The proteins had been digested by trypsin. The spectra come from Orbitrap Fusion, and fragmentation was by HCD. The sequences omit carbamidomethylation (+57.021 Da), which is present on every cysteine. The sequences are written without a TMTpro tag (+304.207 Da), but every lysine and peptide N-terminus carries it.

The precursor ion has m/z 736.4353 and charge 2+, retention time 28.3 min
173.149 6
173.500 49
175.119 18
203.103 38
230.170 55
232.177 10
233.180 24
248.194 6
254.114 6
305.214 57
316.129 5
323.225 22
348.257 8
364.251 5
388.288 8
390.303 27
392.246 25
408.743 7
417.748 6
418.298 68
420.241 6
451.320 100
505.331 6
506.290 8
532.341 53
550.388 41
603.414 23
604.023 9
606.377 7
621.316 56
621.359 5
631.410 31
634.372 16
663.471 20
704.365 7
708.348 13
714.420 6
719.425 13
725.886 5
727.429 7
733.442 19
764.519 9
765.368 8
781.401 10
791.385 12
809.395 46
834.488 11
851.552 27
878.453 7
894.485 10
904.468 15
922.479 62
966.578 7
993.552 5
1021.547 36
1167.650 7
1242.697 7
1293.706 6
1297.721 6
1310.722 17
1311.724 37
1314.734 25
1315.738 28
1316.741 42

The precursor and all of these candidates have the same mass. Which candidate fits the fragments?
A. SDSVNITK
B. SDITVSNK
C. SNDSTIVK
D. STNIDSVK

C fits best.

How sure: near certain
Matched peaks:
- whole tag, 305.214
- a1, 364.251
- b1, 392.246
- y1, 451.320
- b2, 506.290
- y2, 550.388
- b3, 621.316
- y3, 663.471
- b4, 708.348
- precursor-H2O²⁺, 727.429
- y4, 764.519
- a5, 781.401
- b5-H2O, 791.385
- b5, 809.395
- y5, 851.552
- a6, 894.485
- b6-H2O, 904.468
- b6, 922.479
- y6, 966.578
- a7, 993.552
- b7, 1021.547